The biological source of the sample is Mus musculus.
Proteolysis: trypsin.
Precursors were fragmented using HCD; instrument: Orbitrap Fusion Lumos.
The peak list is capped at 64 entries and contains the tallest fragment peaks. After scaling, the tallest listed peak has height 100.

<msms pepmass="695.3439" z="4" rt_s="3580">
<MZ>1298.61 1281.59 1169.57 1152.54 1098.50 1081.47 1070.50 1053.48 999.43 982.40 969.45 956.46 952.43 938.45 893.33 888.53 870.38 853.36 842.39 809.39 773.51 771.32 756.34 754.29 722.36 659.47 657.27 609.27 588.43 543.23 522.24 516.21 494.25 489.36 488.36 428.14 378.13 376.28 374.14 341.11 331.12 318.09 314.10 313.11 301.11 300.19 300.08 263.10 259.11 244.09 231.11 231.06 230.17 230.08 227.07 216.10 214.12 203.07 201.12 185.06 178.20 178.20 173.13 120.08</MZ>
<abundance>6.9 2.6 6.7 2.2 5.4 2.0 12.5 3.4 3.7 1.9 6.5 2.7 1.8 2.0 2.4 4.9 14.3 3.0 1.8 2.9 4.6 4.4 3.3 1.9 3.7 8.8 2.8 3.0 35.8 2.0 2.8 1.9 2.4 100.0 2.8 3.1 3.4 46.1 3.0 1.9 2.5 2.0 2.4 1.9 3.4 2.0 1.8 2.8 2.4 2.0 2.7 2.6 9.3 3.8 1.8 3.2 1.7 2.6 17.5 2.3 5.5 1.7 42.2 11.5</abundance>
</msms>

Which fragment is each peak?
y1 (376.28), y2 (489.36), y3 (588.43), y4 (659.47), y5 (773.51), y6 (888.53), b2 (201.12), b3 (300.19), b7 (722.36), b8 (809.39), b9 (956.46), b10 (1070.50), b11 (1169.57), b12 (1298.61), b9-H2O (938.45), b10-NH3 (1053.48), b11-NH3 (1152.54), b12-NH3 (1281.59), a2 (173.13), internal-DS-H2O (185.06), internal-DS (203.07), internal-VN (214.12), internal-SQ (216.10), internal-DN (230.08), internal-DD (231.06), internal-QD (244.09), internal-FD (263.10), internal-DDS-H2O (300.08), internal-DNA (301.11), internal-DSQ-H2O (313.11), internal-DDS (318.09), internal-DSQ (331.12), internal-FDD (378.13), imm(F) (120.08), intact tag (230.17)

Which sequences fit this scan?
1) SIVNNGHSFNVEFDDSQDNAVLK(tmt): 99%

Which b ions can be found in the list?
b2, b3, b7, b8, b9, b10, b11 and b12.

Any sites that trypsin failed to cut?
It has none.

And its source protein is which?
Carbonic anhydrase 2 (Ca2, P00920), residues 58 to 80 (other genes whose proteins hold it: 1).

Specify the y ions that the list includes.
y1, y2, y3, y4, y5 and y6.